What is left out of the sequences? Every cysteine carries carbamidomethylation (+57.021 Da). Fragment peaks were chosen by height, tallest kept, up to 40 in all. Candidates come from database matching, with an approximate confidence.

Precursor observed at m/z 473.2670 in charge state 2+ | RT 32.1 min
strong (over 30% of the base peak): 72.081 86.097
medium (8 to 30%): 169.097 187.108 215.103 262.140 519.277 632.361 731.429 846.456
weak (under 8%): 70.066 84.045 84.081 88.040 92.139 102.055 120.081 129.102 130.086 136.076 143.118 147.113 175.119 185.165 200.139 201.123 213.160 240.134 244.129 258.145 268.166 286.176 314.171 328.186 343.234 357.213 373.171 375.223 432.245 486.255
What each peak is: {"V immonium": 72.081, "K-NH3 immonium": 84.081, "L/I immonium": 86.097, "D immonium": 88.040, "y1-H2O": 129.102, "y1-NH3": 130.086, "y1": 147.113, "int(VL-CO)": 185.165, "a2": 187.108, "int(LS)": 201.123, "int(VL)": 213.160, "b2": 215.103, "int(LSG-H2O)": 240.134, "y2-H2O": 244.129, "int(LSG)": 258.145, "y2": 262.140, "a3": 286.176, "b3": 314.171, "int(DVL)": 328.186, "y3-H2O": 357.213, "int(SGLD)": 373.171, "y3": 375.223, "y4": 432.245, "y5": 519.277, "y6": 632.361, "y7": 731.429, "y8": 846.456}
Suggested sequence: VDVLSGLDK (secure)
Modified residues: none | Molecular formula: C41H72N10O15 | Precursor error: +1.7 ppm | Matched intensity: 89% | Cleavages seen: 8 of 8 | Protein match: Adenylosuccinate synthetase (purA, B5Y8A7) | Position in protein: 316-324 | Protein's organism: Coprothermobacter proteolyticus | Residues the ladder does not order: none

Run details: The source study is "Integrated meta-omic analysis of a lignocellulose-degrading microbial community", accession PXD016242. Conditions of this sample: organism: SEM1b microbial consortium (Ruminiclostridium thermocellum, Coprothermobacter proteolyticus, Methanothermobacter thermautotrophicus and others); material: cells from culture; medium: spruce cellulose medium; time: 23 h. Protease used: trypsin. Acquisition: HCD on Q Exactive.